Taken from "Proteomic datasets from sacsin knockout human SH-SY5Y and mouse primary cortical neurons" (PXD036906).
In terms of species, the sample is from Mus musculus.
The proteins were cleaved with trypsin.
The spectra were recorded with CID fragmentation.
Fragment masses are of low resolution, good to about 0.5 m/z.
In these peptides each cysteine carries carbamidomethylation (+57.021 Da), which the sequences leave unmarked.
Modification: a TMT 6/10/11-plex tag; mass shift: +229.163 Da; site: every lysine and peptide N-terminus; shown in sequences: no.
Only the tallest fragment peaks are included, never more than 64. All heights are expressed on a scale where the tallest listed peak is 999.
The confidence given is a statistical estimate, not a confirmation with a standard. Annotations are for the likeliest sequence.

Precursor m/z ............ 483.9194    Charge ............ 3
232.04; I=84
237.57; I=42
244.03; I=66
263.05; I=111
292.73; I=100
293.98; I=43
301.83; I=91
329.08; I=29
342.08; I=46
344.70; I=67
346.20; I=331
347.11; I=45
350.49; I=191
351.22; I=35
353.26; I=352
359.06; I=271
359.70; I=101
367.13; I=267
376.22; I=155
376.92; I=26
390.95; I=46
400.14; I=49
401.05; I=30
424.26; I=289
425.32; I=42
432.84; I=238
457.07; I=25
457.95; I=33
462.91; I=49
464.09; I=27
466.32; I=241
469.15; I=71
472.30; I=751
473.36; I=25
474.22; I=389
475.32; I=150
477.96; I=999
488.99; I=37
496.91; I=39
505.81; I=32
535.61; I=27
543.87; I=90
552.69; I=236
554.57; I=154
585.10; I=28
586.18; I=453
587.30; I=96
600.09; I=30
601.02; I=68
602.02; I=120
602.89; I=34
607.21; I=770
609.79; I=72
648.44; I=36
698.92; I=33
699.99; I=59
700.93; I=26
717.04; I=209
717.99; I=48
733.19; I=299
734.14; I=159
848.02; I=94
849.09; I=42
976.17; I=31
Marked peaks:
m/z 477.96: prec-H2O 3+
m/z 586.18: b3
m/z 474.22: y4
m/z 346.20: y3
m/z 733.19: b4
m/z 359.06: y6 2+
m/z 367.13: b4 2+
m/z 432.84: y7 2+
m/z 717.04: y6
m/z 734.14: b4 13C
m/z 475.32: y4 13C
m/z 602.02: y5
m/z 587.30: b3 13C
m/z 301.83: y5 2+
m/z 543.87: b7-H2O 2+
m/z 232.04: y2
m/z 609.79: b8 2+
m/z 400.14: b2
m/z 717.99: y6 13C
m/z 602.89: y5 13C
m/z 329.08: b1
m/z 457.07: y4-NH3
Peptide call: VAWFDQQNGR - confident, 99%
Mods: only the fixed ones | Precursor error: +0.0 ppm | Bonds covered: 8 of 9 | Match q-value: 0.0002 | Protein's organism: Mus musculus | Neutral mass: 1448.736 Da | Stretches of unproven order: G9-R10